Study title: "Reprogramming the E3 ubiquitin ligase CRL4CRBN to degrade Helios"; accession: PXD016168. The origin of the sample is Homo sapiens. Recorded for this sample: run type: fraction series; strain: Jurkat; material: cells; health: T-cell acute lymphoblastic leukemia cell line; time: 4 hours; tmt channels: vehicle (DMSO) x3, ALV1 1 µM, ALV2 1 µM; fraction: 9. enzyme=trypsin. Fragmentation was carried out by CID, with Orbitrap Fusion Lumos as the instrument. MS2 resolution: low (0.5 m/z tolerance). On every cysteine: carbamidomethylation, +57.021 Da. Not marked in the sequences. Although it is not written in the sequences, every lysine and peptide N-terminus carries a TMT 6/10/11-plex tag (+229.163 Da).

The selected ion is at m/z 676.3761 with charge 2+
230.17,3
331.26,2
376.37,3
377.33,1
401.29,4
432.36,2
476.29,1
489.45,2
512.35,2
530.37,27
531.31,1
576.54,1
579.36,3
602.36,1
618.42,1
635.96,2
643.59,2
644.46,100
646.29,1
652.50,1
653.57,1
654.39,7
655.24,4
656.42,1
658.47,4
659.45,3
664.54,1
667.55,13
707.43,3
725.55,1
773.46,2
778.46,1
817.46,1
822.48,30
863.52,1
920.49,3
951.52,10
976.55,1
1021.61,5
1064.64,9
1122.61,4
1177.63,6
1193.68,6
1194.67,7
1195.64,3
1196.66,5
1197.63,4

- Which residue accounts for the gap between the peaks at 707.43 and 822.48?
  The residue matching the gap of 115.05 is aspartate (D), residue mass 115.03.

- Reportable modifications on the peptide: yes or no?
  Modifications to report: none.

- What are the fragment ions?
  401.29 is y_3; 530.37 is y_4; 773.46 is y_6; 920.49 is y_7; 1021.61 is y_8; 331.26 is b_1; 579.36 is b_3; 707.43 is b_4; 822.48 is b_5; 951.52 is b_6; 1064.64 is b_7; 1177.63 is b_8; 667.55 is p-H2O++; 531.31 is y_4 M+1

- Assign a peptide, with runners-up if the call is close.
  TTFQDELIR [high, 99%]

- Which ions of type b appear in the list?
  b1, b3, b4, b5, b6, b7 and b8.

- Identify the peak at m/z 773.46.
  The identity of the m/z 773.46 peak is y_6: the last 6 residues (QDELIR), charge 1+.

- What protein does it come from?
  Microtubule-associated protein 9 (MAP9, Q49MG5), residues 22 to 30.

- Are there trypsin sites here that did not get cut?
  None present.